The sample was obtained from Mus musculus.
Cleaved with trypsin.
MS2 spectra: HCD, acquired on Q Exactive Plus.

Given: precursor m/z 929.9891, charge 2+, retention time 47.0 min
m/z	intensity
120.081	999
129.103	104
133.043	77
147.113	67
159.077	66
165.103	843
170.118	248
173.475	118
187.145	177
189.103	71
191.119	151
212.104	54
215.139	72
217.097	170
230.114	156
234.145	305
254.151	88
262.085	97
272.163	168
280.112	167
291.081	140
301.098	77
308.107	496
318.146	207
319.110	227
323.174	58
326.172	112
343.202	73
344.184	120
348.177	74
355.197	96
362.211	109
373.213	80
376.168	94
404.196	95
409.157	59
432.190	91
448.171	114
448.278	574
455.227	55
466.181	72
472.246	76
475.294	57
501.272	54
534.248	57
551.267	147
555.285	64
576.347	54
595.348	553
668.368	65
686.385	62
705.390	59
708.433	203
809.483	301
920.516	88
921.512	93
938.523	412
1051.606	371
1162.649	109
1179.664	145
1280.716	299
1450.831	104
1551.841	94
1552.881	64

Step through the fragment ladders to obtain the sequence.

Precursor m/z = 929.9891, charge = 2+, neutral mass = 1857.964 Da.

Series: y; read from: C-terminus; start: water plus a proton (19.018):
y1 147.113: +128.095 = K
y2 234.145: +87.032 = S
y ion 448.278: +214.133 = a gap that may be L/I + T (this step gives no order)
y ion 595.348: +147.070 = F
y ion 708.433: +113.085 = L/I
y ion 809.483: +101.050 = T
y ion 938.523: +129.040 = E
y ion 1051.606: +113.083 = L/I
y ion 1179.664: +128.058 = Q
y ion 1280.716: +101.052 = T
y ion 1450.831: +170.115 = a gap that may be A + V, or G + L/I (this step gives no order)
What is left from the last y ion to MH+: 408.14 = a gap, not read here

In the b series, reading runs from the N-terminus and begins at a proton (1.007):
b2 308.107: +307.100 = a gap that may be C(+57.02) + F (this step gives no order)
b3 409.157: +101.050 = T
b4 466.181: +57.024 = G

Given the precursor mass, the b ion at 466.181 and the y ion at 1280.716 break bonds that are 113.08 apart: L/I

That gives [307.100 Da]TGLTQLETLF[214.133 Da]SK; these steps do not settle the rest. Read L as L or I.

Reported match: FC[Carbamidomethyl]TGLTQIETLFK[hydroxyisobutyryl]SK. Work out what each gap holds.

307.100 Da is FC[Carbamidomethyl], whose residues add up to 307.099.
214.133 Da is K[hydroxyisobutyryl], whose residues add up to 214.132.
Its calculated mass is 1857.955 Da, and the precursor gives 1857.964.

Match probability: 0.90
Peak identities:
- Imm-F, 120.081
- y1-H2O, 129.103
- Imm-C(cam), 133.043
- y1, 147.113
- int(TG), 159.077
- int(LT-CO), 187.145
- int(TQ-H2O), 212.104
- int(LT), 215.139
- int(TQ), 230.114
- y2, 234.145
- int(TGL-H2O), 254.151
- int(C[Carbamidomethyl]T), 262.085
- int(TGL), 272.163
- a2, 280.112
- int(C[Carbamidomethyl]TG-H2O), 301.098
- b2, 308.107
- int(C[Carbamidomethyl]TG), 319.110
- int(IET-H2O), 326.172
- int(LTQ), 343.202
- int(IET), 344.184
- int(FK[hydroxyisobutyryl]), 362.211
- b3, 409.157
- int(C[Carbamidomethyl]TGL), 432.190
- b4-H2O, 448.171
- y3, 448.278
- b4, 466.181
- int(TQIE), 472.246
- int(LFK[hydroxyisobutyryl]), 475.294
- y4, 595.348
- y5, 708.433
- y6, 809.483
- y7-H2O, 920.516
- y7-H2O 13C, 921.512
- y7, 938.523
- y8, 1051.606
- y9-NH3, 1162.649
- y9, 1179.664
- y10, 1280.716
- y12, 1450.831